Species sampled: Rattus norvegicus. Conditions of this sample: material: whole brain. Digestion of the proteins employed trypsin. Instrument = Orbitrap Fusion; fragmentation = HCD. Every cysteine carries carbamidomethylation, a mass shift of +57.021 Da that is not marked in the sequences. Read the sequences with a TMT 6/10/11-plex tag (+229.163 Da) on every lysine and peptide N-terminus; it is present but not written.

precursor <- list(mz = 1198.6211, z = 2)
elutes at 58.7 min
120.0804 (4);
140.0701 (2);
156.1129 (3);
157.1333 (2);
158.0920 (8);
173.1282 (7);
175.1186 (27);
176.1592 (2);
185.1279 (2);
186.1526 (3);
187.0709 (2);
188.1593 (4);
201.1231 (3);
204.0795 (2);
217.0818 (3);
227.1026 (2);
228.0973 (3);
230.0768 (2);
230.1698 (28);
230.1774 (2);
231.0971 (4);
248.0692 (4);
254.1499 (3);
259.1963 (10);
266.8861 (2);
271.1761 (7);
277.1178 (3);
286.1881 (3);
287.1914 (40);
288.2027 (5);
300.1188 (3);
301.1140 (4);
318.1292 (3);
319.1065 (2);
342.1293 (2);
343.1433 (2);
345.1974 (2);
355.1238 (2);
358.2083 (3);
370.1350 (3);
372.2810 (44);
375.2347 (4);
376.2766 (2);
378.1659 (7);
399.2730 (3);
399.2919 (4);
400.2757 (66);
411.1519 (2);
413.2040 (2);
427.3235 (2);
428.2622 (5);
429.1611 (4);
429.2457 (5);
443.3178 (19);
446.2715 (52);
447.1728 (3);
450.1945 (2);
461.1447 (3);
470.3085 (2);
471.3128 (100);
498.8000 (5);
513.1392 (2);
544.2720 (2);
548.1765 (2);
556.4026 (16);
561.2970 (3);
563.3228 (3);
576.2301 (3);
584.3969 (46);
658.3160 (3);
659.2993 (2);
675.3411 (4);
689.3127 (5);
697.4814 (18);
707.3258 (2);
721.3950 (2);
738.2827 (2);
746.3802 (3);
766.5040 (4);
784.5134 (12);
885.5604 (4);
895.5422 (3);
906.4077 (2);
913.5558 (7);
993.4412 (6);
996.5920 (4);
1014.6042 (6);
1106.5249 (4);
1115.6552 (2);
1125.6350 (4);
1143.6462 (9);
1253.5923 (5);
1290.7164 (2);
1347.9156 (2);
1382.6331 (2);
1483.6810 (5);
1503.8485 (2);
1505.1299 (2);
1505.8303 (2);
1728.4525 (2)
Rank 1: GLAILSETEFLSCANDASIR [confident, 99%]
Elemental formula: C100[13C]4H171N26[15N]O35S
Calculated mass: 2395.2256 Da
Bond coverage: 19 of 19
Protein match: Phospholipase A-2-activating protein (Plaa, P54319)
Location: 196-215
Protein's organism: Rattus norvegicus
Peak identities: y1 +R (175.12) | y2 +I (288.20) | y3 +S (375.23) | y4 +A (446.27) | y5 +D (561.30) | y6 +N (675.34) | y7 +A (746.38) | y8 +C (906.41) | y9 +S (993.44) | y10 +L (1106.52) | y11 +F (1253.59) | y12 +E (1382.63) | y13 +T (1483.68) | b1 +G (287.19) | b2 +L (400.28) | b3 +A (471.31) | b4 +I (584.40) | b5 +L (697.48) | b6 +S (784.51) | b7 +E (913.56) | b8 +T (1014.60) | b9 +E (1143.65) | b10 +F (1290.72) | y1-NH3 (158.09) | y2-NH3 (271.18) | y3-NH3 (358.21) | y4-H2O (428.26) | y4-NH3 (429.25) | y5-NH3 (544.27) | y6-NH3 (658.32) | b6-H2O (766.50) | b7-H2O (895.54) | b8-H2O (996.59) | b9-H2O (1125.64) | a1 (259.20) | a2 (372.28) | a3 (443.32) | a4 (556.40) | a7 (885.56) | a9 (1115.66) | int. LA-CO (157.13) | int. LS-CO (173.13) | int. LA (185.13) | int. DA (187.07) | int. LS (201.12) | int. SE (217.08) | int. ND (230.08) | int. ET (231.10) | int. SC (248.07) | int. EF (277.12) | int. SET-H2O (300.12) | int. AND (301.11) | int. SET (318.13) | int. SCA (319.11) | int. TEF (378.17) | int. SETE (447.17) | int. CAND (461.14) | immonium F (120.08) | cleaved tag (230.17)